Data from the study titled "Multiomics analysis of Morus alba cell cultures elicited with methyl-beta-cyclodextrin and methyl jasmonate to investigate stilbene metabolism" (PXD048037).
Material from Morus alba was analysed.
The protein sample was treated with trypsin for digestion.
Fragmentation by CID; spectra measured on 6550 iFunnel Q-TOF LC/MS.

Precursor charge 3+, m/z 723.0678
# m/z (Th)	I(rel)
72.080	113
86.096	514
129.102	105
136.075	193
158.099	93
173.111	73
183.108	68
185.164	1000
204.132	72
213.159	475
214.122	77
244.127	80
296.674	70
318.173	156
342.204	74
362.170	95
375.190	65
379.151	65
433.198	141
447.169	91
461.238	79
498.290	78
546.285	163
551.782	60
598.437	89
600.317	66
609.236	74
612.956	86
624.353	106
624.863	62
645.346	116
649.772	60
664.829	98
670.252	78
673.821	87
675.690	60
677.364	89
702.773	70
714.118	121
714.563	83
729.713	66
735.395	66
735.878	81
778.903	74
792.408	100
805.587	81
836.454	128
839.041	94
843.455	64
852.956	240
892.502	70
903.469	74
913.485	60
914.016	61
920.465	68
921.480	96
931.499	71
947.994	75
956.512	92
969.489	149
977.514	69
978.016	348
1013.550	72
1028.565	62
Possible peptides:
1. IVEGVLSHQLK[Carbamyl]QFVIDGNK: high
Formula: C97H159N27O29 | Calculated mass: 2166.1797 Da | Error: +0.9 ppm | Matched intensity: 53% | Bond coverage: 11 of 18 | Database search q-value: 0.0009 | Observed mass: 2166.182 Da
Explained peaks: 72.080 imm. V; 86.096 imm. L/I; 129.102 y1-H2O; 185.164 a2; 213.159 b2; 244.127 y2-NH3; 318.173 y3; 342.204 b3; 433.198 y4; 498.290 b5; 546.285 y5; 624.353 b11++; 645.346 y6; 735.395 y12++; 778.903 y13++; 792.408 y7; 903.469 y8-NH3; 913.485 y16++; 920.465 y8; 969.489 y17-NH3++; 978.016 y17++